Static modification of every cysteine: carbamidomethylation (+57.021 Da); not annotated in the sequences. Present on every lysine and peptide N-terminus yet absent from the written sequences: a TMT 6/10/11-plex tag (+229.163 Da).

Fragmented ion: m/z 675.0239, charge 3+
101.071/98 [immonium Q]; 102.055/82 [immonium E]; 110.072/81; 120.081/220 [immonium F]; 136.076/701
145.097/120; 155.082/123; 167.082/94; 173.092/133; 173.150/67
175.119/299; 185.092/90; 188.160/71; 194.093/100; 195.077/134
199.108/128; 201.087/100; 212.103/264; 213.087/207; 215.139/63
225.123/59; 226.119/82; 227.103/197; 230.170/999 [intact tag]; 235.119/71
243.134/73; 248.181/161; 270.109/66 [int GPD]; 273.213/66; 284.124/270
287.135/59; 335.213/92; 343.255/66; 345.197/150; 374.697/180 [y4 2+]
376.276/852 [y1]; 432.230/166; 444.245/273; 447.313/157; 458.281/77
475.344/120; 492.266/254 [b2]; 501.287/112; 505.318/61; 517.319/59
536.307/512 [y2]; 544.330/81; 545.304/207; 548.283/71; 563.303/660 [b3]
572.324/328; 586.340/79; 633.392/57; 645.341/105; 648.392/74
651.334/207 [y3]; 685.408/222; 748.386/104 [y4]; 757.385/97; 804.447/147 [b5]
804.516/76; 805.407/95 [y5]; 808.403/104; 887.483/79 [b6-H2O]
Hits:
- FDALQTAELGPDCK, probability 98%
Formula: C83[13C]8H145N19[15N]2O28S; Precursor mass error: +0.0 ppm; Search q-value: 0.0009; Neutral mass: 2022.050 Da; Order taken from the database: F1-D2, L4-Q5, T6-L9

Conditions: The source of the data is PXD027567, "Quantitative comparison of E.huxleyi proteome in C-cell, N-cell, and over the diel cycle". The sample analysed here came from Emiliania huxleyi. The peptides come from proteins digested with trypsin. Spectra were recorded on Q Exactive HF using HCD fragmentation.